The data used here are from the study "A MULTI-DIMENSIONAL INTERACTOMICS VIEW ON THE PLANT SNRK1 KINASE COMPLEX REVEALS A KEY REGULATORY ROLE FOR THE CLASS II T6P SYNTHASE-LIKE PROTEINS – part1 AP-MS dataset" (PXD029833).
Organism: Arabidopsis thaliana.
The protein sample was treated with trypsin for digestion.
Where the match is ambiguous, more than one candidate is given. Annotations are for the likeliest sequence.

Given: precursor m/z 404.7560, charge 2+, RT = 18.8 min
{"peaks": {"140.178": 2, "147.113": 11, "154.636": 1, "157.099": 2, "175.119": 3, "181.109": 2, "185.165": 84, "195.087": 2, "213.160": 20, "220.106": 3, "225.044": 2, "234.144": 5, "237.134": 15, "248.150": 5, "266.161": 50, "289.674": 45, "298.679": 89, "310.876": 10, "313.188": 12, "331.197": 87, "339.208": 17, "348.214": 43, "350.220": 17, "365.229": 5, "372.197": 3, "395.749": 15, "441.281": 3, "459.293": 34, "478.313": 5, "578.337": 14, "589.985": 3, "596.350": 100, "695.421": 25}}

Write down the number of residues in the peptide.
7 residues.

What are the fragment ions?
m/z 147.113: y1 +K
m/z 234.144: y2 +S
m/z 331.197: y3 +P
m/z 459.293: y4 +K
m/z 596.350: y5 +H
m/z 298.679: y5++
m/z 695.421: y6 +V
m/z 348.214: y6++
m/z 213.160: b2 +IV
m/z 350.220: b3 +H
m/z 478.313: b4 +K
m/z 313.188: y3-H2O
m/z 441.281: y4-H2O
m/z 578.337: y5-H2O
m/z 289.674: y5-H2O++
m/z 339.208: y6-H2O++
m/z 185.165: a2
m/z 395.749: p-H2O++
m/z 237.134: internal VH
m/z 266.161: internal HK
m/z 365.229: internal VHK

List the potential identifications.
IVHKPSK (prob. 99%)

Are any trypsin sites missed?
Zero.

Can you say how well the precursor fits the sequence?
The error is +1.0 ppm, given a calculated m/z of 404.7556.